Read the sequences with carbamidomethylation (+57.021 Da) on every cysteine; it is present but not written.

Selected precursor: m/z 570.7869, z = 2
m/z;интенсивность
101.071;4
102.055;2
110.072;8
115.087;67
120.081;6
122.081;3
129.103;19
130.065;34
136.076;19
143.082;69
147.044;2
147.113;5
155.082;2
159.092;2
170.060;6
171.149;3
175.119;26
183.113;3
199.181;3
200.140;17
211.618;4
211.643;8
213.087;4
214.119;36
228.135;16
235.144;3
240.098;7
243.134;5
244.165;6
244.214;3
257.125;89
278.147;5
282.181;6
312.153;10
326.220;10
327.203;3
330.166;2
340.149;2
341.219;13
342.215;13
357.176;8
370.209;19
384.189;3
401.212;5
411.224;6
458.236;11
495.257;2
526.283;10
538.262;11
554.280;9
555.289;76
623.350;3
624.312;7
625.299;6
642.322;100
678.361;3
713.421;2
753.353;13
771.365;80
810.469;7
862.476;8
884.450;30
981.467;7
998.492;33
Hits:
1. (carb)-VNLESPGPER 0.90
PTMs: carbamylation on the N-terminus
Explained intensity: 73%
Backbone bonds with an ion: 8 of 9
Precursor neutral mass: 1139.559 Da
Peak assignments:
102.055 imm. E
115.087 a1
143.082 b1
155.082 int. PG
175.119 y1
200.140 int. NL-CO
228.135 int. NL
240.098 b2-NH3
243.134 int. LE
257.125 b2
278.147 y5++
330.166 int. LES
342.215 a3
357.176 int. NLE
370.209 b3
384.189 y3-NH3
401.212 y3
458.236 y4
538.262 y5-NH3
555.289 y5
624.312 y6-H2O
625.299 y6-NH3
642.322 y6
753.353 y7-H2O
771.365 y7
884.450 y8
981.467 y9-NH3
998.492 y9

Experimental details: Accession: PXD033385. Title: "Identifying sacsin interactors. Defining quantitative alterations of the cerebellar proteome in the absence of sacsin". The study's record names Homo sapiens and Mus musculus. Sample details: strain: SH-SY5Y; material: SH-SY5Y cells differentiated into neurons; genotype: SACS knockout; treatment: anti-sacsin immunoprecipitation; extract: sacsin immunoprecipitation eluate; method: Q Exactive HF. The protease used was trypsin. Fragmentation: HCD.